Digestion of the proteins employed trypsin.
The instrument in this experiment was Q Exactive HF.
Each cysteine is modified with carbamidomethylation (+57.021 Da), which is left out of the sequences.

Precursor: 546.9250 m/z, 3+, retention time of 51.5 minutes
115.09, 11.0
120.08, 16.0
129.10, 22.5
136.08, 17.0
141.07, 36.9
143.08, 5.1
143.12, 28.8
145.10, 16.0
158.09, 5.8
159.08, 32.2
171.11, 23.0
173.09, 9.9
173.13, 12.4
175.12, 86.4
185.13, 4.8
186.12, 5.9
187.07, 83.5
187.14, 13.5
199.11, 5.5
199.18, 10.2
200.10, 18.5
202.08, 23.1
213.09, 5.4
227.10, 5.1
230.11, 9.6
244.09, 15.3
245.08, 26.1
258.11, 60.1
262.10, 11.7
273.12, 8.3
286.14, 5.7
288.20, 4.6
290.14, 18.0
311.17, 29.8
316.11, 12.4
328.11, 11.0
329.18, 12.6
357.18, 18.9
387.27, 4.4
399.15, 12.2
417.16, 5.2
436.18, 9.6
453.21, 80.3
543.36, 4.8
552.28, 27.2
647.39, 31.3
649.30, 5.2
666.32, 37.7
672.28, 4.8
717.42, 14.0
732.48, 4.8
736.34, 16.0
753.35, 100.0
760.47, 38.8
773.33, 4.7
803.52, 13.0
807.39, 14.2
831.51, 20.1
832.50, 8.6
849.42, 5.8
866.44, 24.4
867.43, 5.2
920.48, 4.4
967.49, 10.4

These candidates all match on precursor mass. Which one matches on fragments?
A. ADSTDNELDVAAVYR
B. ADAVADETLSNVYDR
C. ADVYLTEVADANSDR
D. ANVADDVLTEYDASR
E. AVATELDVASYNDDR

Answer: B

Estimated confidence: firm, 99%
Annotated peaks: y6 (753.35) | y1 (175.12) | b2 (187.07) | y3 (453.21) | b3 (258.11) | y5 (666.32) | a2 (159.08) | internal AV-CO (143.12) | y4 (552.28) | internal DE (245.08) | y7 (866.44) | internal SN (202.08) | internal AV (171.11) | b4 (357.18) | y2 (290.14) | imm Y (136.08) | y6-NH3 (736.34) | a4 (329.18) | internal ADE (316.11) | y8 (967.49) | y3-NH3 (436.18) | a3 (230.11) | y2-NH3 (273.12) | y7-NH3 (849.42) | y1-NH3 (158.09) | internal DAV (286.14) | y5-NH3 (649.30) | internal ADET (417.16) | b7 (672.28) | b8 (773.33)